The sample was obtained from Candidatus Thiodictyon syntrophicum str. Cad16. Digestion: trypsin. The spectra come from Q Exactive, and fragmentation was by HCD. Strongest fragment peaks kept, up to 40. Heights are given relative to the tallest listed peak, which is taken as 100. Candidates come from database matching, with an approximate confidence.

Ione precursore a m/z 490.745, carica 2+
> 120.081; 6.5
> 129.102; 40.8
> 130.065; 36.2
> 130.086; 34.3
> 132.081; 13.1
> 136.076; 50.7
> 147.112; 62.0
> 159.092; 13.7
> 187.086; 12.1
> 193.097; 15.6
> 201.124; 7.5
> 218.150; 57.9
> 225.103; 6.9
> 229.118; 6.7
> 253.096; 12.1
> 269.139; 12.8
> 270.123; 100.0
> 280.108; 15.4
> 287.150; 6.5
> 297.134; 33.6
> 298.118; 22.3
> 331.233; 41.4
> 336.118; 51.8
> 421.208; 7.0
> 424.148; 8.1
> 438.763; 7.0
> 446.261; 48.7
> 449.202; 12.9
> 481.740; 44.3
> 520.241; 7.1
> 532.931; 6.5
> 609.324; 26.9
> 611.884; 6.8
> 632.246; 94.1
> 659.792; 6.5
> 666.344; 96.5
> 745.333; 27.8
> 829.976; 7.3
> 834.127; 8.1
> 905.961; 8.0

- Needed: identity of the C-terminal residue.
  Residue: lysine (K).

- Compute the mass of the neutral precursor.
  It is 979.475 Da, since (m/z − 1.00728) × 2 gives that value.

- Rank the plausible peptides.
  QWGYDLAK 99%

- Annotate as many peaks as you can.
  y1-H2O = 129.10, y1-NH3 = 130.09, Y immonium = 136.08, y1 = 147.11, W immonium = 159.09, y2-NH3 = 201.12, y2 = 218.15, internal-DL = 229.12, a2 = 287.15, b2-H2O = 297.13, b2-NH3 = 298.12, y3 = 331.23, internal-GYD = 336.12, y4 = 446.26, internal-GYDL = 449.20, prec-H2O++ = 481.74, y5 = 609.32, b5-H2O = 632.25, y6 = 666.34, b6-H2O = 745.33

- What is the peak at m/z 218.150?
  m/z 218.150 is assigned as y2, that is, the last 2 residues (AK), charge 1+.

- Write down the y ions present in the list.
  y1, y2, y3, y4, y5 and y6.